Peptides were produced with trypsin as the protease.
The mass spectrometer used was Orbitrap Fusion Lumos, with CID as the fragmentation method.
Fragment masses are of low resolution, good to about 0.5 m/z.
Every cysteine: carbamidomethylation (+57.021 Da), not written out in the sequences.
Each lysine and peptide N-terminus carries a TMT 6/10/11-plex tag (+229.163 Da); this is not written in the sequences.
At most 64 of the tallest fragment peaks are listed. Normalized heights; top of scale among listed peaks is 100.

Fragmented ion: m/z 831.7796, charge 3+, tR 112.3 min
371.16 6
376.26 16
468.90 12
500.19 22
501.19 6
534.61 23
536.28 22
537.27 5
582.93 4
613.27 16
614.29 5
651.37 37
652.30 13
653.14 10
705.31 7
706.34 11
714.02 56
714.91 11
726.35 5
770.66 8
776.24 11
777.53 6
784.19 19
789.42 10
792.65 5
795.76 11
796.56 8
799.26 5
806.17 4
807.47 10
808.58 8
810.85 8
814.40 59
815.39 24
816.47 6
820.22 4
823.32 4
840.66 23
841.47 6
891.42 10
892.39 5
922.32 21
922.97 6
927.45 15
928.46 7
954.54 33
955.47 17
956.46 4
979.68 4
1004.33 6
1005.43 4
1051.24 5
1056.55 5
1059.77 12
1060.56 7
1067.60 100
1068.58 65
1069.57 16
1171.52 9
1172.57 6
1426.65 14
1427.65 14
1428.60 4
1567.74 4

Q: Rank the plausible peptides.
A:
- ISYLTFLPSADEIYDCK, 0.99

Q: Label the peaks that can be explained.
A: 376.26 = y1 +K | 536.28 = y2 +C | 651.37 = y3 +D | 814.40 = y4 +Y | 927.45 = y5 +I | 1056.55 = y6 +E | 1171.52 = y7 +D | 1426.65 = y10 +PSA | 714.02 = y10^2+ | 770.66 = y11^2+ +L | 706.34 = b4 | 807.47 = b5 +T | 954.54 = b6 +F | 1067.60 = b7 +L | 582.93 = b8^2+ +P | 784.19 = b12^2+ | 840.66 = b13^2+ +I | 922.32 = b14^2+ +Y | 979.68 = b15^2+ +D | 1059.77 = b16^2+ +C | 789.42 = b5-H2O | 613.27 = y8-NH3^2+ or y8-H2O^2+ | 537.27 = y2 M+1 | 652.30 = y3 M+1 | 815.39 = y4 M+1 | 928.46 = y5 M+1 | 955.47 = b6 M+1 | 1068.58 = b7 M+1 | 1172.57 = y7 M+1 | 1427.65 = y10 M+1